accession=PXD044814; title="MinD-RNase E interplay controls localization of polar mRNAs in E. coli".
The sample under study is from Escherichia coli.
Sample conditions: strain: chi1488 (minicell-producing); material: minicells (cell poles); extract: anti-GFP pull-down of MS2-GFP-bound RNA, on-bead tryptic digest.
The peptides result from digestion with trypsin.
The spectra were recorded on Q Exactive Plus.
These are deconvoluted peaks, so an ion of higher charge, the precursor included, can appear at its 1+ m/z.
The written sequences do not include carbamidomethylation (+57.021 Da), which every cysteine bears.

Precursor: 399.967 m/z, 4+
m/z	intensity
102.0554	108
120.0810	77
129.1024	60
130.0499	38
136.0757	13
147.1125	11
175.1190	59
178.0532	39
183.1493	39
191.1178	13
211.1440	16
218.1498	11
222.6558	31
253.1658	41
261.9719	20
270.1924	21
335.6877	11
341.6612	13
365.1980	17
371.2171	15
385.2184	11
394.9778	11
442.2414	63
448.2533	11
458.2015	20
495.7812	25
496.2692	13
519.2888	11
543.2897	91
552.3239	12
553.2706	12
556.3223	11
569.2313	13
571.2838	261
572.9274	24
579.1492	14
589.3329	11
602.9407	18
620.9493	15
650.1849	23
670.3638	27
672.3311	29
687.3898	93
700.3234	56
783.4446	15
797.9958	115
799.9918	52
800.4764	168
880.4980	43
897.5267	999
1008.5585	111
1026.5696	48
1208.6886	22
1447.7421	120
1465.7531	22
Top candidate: LRDGEEPLNELRR (confident, 99%)
Matched intensity: 75%
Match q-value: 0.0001
Protein: Deoxyguanosinetriphosphate triphosphohydrolase (dgt, Q8X8Y9)
Organism: Escherichia coli
Residues whose order the peaks leave open: L1-R2, N9-E10, L11-R12
Identified fragments:
102.0554: immonium E
175.1190: y1
183.1493: internal-PL-28
211.1440: internal-PL
222.6558: y3^2+
253.1658: b2-17
270.1924: b2
335.6877: y5-17^2+
341.6612: b6-18^2+
385.2184: b3
442.2414: b4
458.2015: internal-RDGE
543.2897: a5
553.2706: b5-18
556.3223: y4-17
571.2838: b5
670.3638: y5-17
672.3311: a6
687.3898: y5
700.3234: b6
783.4446: y6-17
800.4764: y6
880.4980: y7-17
897.5267: y7
1008.5585: y8-18
1026.5696: y8
1465.7531: y12-18